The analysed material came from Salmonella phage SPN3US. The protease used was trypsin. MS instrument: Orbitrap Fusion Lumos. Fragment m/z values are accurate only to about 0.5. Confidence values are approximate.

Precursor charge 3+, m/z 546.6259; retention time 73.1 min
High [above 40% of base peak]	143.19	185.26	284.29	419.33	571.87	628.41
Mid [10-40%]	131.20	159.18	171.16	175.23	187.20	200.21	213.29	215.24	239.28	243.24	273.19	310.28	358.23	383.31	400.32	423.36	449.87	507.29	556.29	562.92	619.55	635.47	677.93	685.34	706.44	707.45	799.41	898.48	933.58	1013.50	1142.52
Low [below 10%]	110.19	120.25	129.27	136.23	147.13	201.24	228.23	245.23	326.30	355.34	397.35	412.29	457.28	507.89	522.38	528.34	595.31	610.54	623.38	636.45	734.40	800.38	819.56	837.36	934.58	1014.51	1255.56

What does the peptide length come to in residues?
14 residues long.

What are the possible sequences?
GILVLEDVNEHPFR
Confidence: 99%

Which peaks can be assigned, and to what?
110.19 = immonium H; 143.19 = a2+; 171.16 = b2+; 175.23 = y1+; 284.29 = b3+; 355.34 = a4+; 383.31 = b4+; 400.32 = y6++; 419.33 = y3+; 449.87 = y7++; 507.29 = y8++; 556.29 = y4+; 562.92 = y9-H2O++; 571.87 = y9++; 610.54 = b11++; 619.55 = y10-H2O++; 628.41 = y10++; 677.93 = y11++; 685.34 = y5+; 734.40 = y12++; 799.41 = y6+; 800.38 = y6+ iso1; 898.48 = y7+; 1013.50 = y8+; 1014.51 = y8+ iso1; 1142.52 = y9+; 1255.56 = y10+

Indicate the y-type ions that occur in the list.
y1, y3, y4, y5, y6, y7, y8, y9, y10, y11 and y12.

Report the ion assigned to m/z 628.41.
Assignment for m/z 628.41: y10++, i.e. the last 10 residues (LEDVNEHPFR), charge 2+.

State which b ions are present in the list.
b2, b3, b4 and b11.